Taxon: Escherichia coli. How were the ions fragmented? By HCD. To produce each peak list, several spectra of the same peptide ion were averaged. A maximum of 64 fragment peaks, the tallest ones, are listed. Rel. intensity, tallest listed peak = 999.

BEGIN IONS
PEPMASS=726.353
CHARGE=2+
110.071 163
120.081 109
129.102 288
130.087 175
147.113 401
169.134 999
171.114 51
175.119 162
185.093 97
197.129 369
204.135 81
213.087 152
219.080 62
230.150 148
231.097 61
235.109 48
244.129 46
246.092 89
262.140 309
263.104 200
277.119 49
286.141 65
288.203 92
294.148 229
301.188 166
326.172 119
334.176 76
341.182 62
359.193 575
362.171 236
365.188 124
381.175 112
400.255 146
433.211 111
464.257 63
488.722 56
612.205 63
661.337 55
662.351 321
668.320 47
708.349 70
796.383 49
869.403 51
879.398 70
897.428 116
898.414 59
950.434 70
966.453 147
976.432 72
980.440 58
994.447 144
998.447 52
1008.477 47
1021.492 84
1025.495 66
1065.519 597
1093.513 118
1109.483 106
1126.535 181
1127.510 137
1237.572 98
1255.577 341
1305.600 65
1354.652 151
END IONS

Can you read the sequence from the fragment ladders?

The neutral mass of the precursor (m/z 726.353, 2+) is 1450.691 Da.

y ions in order from the C-terminus, measured from water plus a proton (19.018):
y1 147.113: +128.095 = K
y3 381.175: +234.062 = a gap that could be C + M, or M(+15.99) + S
y ion 668.320: +287.145 = a gap that could be M + R, or T + W
y ion 796.383: +128.063 = Q
y ion 897.428: +101.045 = T
y ion 1025.495: +128.067 = Q
y ion 1126.535: +101.040 = T
y ion 1255.577: +129.042 = E
y ion 1354.652: +99.075 = V
Final y -> MH+: 97.05 = P

Stepping through the b ions from the N-terminus, beginning from a proton (1.007):
b2 197.129: +196.122 = a gap that could be P + V
b3 326.172: +129.043 = E
b ion 1305.600: +979.428 = a stretch of undetermined residues
How far from the last b ion to MH+ minus water? 128.09 = K

Sequence with mass gaps: PVETQTQ[287.145 Da][234.062 Da]K.

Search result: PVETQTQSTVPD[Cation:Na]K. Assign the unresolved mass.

Gap 287.145 -> STV (287.148)
Gap 234.062 -> PD[Cation:Na] (234.062)
Total: 1450.692 Da calculated, 1450.691 Da from the precursor.

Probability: 99%
Peaks accounted for: 129.102 (y1-18), 130.087 (y1-17), 147.113 (y1), 169.134 (a2), 197.129 (b2), 326.172 (b3), 381.175 (y3), 668.320 (y6), 796.383 (y7), 897.428 (y8), 1025.495 (y9), 1126.535 (y10), 1237.572 (y11-18), 1255.577 (y11), 1305.600 (b12), 1354.652 (y12)